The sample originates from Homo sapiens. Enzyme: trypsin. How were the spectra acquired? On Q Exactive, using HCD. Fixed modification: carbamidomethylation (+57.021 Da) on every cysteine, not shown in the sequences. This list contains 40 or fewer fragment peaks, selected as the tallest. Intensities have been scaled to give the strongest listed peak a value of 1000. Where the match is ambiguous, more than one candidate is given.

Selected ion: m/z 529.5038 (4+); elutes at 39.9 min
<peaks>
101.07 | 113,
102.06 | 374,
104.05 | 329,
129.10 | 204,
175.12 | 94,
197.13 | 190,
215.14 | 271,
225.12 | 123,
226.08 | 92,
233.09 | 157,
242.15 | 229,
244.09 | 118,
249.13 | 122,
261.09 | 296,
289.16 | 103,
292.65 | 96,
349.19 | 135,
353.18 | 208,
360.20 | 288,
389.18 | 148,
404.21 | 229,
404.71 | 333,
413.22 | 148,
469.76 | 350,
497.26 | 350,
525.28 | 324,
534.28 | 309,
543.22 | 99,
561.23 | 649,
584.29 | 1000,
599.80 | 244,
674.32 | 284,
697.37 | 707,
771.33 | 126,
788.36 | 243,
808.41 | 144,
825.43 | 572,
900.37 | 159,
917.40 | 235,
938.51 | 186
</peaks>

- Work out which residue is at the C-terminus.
  That is arginine (R).

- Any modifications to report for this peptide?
  No, none.

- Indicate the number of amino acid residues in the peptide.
  The peptide has 18 residues.

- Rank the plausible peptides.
  KMEGDLNEMEIQLSHANR
Assignment confidence: 0.99
Alternative assignments: n/a

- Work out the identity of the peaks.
  * 175.12 = y1
* 289.16 = y2
* 360.20 = y3
* 497.26 = y4
* 249.13 = y4++
* 584.29 = y5
* 292.65 = y5++
* 697.37 = y6
* 349.19 = y6++
* 825.43 = y7
* 413.22 = y7++
* 938.51 = y8
* 469.76 = y8++
* 534.28 = y9++
* 599.80 = y10++
* 389.18 = b3
* 561.23 = b5
* 674.32 = b6
* 788.36 = b7
* 917.40 = b8
* 808.41 = y7-NH3
* 404.21 = y7-H2O++
* 404.71 = y7-NH3++
* 525.28 = y9-H2O++
* 543.22 = b5-H2O
* 771.33 = b7-NH3
* 900.37 = b8-NH3
* 226.08 = NE-H2O internal
* 233.09 = ME-CO internal
* 242.15 = IQ internal
* 244.09 = NE internal
* 261.09 = ME internal
* 101.07 = Imm-Q
* 102.06 = Imm-E
* 104.05 = Imm-M

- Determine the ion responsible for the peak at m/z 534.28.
  At m/z 534.28: y9++, corresponding to the last 9 residues (EIQLSHANR), charge 2+.

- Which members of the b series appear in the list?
  b3, b5, b6, b7 and b8.

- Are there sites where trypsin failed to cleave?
  1 found, after K1.